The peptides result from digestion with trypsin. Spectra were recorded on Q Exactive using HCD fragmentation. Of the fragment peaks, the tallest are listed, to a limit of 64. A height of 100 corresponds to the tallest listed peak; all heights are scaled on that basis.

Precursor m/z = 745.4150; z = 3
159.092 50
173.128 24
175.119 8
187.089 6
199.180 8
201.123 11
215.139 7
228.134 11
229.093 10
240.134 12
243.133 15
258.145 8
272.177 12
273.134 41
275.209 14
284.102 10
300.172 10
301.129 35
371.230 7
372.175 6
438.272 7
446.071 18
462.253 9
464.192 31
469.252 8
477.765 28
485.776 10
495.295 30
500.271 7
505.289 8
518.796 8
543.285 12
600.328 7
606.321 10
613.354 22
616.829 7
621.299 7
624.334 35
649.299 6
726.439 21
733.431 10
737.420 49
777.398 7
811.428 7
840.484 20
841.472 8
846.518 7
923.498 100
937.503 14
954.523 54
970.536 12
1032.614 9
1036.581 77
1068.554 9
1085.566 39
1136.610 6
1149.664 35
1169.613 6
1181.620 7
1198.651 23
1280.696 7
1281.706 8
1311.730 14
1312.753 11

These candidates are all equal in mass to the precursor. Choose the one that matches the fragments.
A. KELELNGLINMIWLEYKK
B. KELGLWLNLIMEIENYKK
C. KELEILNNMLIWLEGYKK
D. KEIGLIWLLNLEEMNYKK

C, namely KELEILNNMLIWLEGYKK. Matched ions (b and y): 7 for A, 11 for B, 23 for C and 5 for D.

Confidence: 0.99
Peak annotations:
- y2, 275.209
- y3, 438.272
- y4, 495.295
- y5, 624.334
- y6, 737.420
- y7, 923.498
- y7 2+, 462.253
- y8, 1036.581
- y8 2+, 518.796
- y9, 1149.664
- y10, 1280.696
- b2, 258.145
- b3, 371.230
- b4, 500.271
- b5, 613.354
- b6, 726.439
- b7, 840.484
- b8, 954.523
- b8 2+, 477.765
- b9, 1085.566
- b9 2+, 543.285
- b10, 1198.651
- b11, 1311.730
- y5-H2O, 606.321
- b2-H2O, 240.134
- b8-NH3, 937.503
- b8-NH3 2+, 469.252
- b10-NH3, 1181.620
- internal EL-CO, 215.139
- internal LN, 228.134
- internal NN, 229.093
- internal EL, 243.133
- internal IW-CO, 272.177
- internal IW, 300.172
- internal ELE, 372.175
- imm(W), 159.092
- y10 isotope, 1281.706